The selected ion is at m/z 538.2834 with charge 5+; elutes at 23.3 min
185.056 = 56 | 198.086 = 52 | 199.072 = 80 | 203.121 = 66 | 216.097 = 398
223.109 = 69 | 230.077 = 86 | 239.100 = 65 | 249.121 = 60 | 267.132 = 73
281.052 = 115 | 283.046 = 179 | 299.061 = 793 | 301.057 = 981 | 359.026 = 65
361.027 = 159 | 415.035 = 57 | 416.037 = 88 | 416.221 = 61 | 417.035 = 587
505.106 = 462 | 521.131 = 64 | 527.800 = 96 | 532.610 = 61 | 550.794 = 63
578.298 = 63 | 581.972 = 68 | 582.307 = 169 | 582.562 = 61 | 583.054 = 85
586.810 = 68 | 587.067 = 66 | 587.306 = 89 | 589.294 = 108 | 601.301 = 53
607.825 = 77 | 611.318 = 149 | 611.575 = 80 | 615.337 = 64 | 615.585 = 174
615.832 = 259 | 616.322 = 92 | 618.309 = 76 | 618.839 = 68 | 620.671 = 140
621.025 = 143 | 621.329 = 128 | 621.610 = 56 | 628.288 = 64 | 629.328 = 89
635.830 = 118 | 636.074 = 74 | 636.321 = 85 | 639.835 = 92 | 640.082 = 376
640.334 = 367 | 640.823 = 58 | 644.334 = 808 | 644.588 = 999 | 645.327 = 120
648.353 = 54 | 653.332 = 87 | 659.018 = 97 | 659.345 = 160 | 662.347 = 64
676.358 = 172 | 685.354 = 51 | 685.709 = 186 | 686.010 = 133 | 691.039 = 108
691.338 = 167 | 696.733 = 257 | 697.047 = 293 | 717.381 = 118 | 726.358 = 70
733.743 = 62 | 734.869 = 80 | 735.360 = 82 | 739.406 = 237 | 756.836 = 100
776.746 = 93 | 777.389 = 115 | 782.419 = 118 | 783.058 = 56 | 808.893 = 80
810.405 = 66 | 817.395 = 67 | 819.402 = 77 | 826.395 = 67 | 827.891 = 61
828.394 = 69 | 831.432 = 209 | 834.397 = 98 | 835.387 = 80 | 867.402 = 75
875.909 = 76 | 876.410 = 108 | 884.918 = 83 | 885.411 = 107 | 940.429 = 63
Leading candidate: (ac)-ADNEKLDNQRLKNFKNKGRDLE - 0.90
Modified residues: acetylation on the N-terminus; Formula: C113H187N37O39; Share of listed intensity explained: 7%; Backbone bonds with an ion: 7 of 21; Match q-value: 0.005; From protein: Importin subunit alpha-3 (KPNA4, O00629); Location: 2-23; Taxon: Homo sapiens
Peak annotations: {"589.294": "y5", "717.381": "y6 +K", "831.432": "y7 +N", "416.221": "y7²⁺", "620.671": "y15³⁺", "659.018": "y16³⁺ +D", "739.406": "y18³⁺ +KL", "782.419": "y19³⁺ +E"}

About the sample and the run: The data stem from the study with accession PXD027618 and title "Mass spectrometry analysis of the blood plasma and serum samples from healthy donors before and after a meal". Sampled organism(s): Homo sapiens. Sample conditions: material: blood serum; clinical group: healthy; extract: endogenous peptides (below 10 kDa ultrafiltrate, C18 desalted). No protease was used to prepare these peptides. Recorded on Q Exactive HF.